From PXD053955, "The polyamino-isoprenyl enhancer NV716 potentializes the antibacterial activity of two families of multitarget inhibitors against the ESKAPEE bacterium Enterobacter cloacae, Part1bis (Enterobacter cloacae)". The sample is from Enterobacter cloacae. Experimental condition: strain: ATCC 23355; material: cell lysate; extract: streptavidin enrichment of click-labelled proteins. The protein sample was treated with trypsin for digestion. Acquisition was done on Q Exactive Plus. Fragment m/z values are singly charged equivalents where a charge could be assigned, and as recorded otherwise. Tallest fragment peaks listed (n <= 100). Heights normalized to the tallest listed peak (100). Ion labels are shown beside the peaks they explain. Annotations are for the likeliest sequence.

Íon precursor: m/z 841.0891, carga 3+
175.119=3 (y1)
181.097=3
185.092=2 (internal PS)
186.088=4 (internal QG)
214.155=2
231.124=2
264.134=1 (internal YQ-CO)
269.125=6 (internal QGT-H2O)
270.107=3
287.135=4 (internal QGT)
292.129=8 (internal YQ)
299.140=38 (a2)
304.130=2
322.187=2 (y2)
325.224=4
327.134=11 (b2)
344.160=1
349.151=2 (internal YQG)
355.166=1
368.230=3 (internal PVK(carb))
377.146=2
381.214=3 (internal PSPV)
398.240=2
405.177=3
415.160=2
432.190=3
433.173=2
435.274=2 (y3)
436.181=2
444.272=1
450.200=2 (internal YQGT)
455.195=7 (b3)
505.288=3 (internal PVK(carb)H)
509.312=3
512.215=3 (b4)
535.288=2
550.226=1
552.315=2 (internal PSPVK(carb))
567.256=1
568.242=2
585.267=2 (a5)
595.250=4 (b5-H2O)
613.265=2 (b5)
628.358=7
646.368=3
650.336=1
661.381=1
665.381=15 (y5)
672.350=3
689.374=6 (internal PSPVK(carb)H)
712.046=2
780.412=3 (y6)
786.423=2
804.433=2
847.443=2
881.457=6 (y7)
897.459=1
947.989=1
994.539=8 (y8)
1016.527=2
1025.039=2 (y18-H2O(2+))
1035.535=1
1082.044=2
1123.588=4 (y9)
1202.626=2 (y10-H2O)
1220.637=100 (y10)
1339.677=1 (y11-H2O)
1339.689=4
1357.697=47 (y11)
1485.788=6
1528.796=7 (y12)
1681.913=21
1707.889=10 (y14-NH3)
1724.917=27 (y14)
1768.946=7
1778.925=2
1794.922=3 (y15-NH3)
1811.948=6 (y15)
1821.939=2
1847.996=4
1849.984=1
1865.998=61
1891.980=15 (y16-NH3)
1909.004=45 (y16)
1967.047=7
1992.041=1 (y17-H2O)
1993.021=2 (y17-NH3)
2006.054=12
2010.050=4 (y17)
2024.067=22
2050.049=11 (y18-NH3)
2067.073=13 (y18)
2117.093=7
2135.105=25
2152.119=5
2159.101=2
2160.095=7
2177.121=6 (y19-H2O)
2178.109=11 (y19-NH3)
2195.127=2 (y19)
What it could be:
#1 YYQGTPSPVK(carb)HPELTDMVIFR (highly likely, 85%)
PTMs: carbamylation on K10
Elemental formula: C115H173N29O33S
Precursor mass error: -0.7 ppm
Share of listed intensity explained: 64%
Cleavages seen: 17 of 20
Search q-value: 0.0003
Neutral mass: 2520.245 Da